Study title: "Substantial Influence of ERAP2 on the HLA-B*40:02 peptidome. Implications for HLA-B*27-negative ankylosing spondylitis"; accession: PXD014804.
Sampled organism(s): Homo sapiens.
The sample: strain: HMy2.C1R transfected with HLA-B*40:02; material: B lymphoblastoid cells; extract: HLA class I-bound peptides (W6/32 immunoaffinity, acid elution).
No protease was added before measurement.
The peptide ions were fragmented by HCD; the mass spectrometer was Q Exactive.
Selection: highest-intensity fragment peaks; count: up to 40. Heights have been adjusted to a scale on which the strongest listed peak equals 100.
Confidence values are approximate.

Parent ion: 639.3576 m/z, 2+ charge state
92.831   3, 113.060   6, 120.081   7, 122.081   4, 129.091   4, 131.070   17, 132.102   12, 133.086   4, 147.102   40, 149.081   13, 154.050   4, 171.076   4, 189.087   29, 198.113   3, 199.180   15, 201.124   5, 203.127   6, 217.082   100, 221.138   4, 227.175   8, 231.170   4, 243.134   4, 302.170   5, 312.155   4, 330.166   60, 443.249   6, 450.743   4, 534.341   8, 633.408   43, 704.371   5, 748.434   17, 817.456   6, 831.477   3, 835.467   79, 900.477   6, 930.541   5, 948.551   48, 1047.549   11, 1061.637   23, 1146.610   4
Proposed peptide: SELLSDVRFVL
Certainty: 0.99
Modifications: none
Elemental formula: C58H96N14O18
Error: -1.6 ppm
Intensity explained: 81%
Bonds covered: 9 of 10
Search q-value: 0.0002
Measured neutral mass: 1276.701 Da
Residues whose order the peaks leave open: S1-E2
Matched peaks: {"Imm-F": 120.081, "y1": 132.102, "a2": 189.087, "int. LL-CO": 199.180, "int. LS": 201.124, "b2": 217.082, "int. LL": 227.175, "y2": 231.170, "int. EL": 243.134, "a3": 302.170, "b3-H2O": 312.155, "b3": 330.166, "b4": 443.249, "b8++": 450.743, "y4": 534.341, "y5": 633.408, "y6": 748.434, "y7-H2O": 817.456, "y7": 835.467, "b8": 900.477, "y8-H2O": 930.541, "y8": 948.551, "b9": 1047.549, "y9": 1061.637, "b10": 1146.610}